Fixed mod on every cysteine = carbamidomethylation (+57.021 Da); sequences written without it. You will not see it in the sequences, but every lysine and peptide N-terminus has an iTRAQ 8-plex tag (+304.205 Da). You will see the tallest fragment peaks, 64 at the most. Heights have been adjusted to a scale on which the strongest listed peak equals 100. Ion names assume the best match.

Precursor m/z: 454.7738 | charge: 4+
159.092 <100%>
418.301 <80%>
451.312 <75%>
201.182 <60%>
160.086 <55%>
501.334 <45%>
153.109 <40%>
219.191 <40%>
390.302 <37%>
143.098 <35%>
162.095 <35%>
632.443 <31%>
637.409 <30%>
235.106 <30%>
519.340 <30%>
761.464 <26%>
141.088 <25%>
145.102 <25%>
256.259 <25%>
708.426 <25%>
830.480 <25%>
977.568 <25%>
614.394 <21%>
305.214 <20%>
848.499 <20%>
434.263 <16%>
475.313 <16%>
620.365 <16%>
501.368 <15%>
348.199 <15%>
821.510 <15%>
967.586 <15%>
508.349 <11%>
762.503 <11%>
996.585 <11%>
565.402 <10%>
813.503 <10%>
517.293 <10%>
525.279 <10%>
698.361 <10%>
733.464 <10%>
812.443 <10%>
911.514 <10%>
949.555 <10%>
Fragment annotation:
y1 +K 451.312
y3 +AW 708.426
y4 +L 821.510
b1 +I 418.301
b2 +T 519.340
b4 +LE 761.464
b5 +S 848.499
y2-NH3 620.365
b2-H2O 501.334
b5-H2O 830.480
b6-H2O 977.568
a1 390.302
internal SF 235.106
imm. W 159.092
Proposed peptide: ITLESFLAWK, probability 99%
Molecular formula: C73[13C]14H138N18[15N]2O21 | Mass error: -5.2 ppm | Explained intensity: 46% | Bonds covered: 7 of 9 | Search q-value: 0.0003 | From protein: Zinc finger CCCH domain-containing protein 15 (Zc3h15, Q3TIV5) | Species: Mus musculus | Precursor neutral mass: 1815.066 Da

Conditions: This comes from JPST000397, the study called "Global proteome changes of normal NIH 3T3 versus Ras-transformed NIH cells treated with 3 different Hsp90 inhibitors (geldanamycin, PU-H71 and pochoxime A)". The material is from Mus musculus. The protease used was trypsin. Tandem mass spectra were obtained on TripleTOF 5600.